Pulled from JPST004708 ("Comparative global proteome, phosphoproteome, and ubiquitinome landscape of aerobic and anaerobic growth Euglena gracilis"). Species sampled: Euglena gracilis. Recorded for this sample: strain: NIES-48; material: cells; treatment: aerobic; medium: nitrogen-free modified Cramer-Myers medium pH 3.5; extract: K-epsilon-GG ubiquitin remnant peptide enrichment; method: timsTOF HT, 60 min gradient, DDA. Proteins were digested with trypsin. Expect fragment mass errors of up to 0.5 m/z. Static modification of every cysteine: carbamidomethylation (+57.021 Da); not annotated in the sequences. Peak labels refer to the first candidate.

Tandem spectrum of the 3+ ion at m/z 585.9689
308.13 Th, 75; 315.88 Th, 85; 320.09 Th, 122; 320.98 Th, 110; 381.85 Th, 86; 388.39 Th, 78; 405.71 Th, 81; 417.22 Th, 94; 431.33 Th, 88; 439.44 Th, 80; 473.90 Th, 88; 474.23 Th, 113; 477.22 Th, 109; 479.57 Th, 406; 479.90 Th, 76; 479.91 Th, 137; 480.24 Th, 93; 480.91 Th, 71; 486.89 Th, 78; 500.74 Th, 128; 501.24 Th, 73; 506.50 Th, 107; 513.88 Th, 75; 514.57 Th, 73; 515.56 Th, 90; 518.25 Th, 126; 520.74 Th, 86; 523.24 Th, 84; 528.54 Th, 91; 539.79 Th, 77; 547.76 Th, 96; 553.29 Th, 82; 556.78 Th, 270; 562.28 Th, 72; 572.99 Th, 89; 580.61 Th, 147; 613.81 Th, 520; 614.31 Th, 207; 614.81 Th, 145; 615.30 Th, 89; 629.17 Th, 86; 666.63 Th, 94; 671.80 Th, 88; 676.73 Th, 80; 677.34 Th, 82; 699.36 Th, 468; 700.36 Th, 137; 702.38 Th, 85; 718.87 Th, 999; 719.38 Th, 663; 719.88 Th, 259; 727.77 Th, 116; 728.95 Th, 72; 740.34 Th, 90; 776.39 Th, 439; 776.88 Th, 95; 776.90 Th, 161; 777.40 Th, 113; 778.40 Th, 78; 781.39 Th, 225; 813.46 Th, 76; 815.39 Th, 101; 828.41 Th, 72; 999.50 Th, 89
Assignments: 699.36 -> y6 | 999.50 -> y9 | 500.74 -> y9^2 | 556.78 -> y10^2 | 613.81 -> y11^2 | 718.87 -> y13^2 | 479.57 -> y13^3 | 776.39 -> y14^2 | 320.09 -> b3 | 740.34 -> b7-17 | 417.22 -> y3 or b4 | 700.36 -> y6+i
Proposed sequence: GFDPLNLGKDPNALER
P(correct): 0.90
Modifications: none
Precursor error: -5.8 ppm
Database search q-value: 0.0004
Protein: Chloroplast light-harvesting complex I protein (Lhca9, A8HPE0)
Position in protein: 196-211
Precursor neutral mass: 1754.885 Da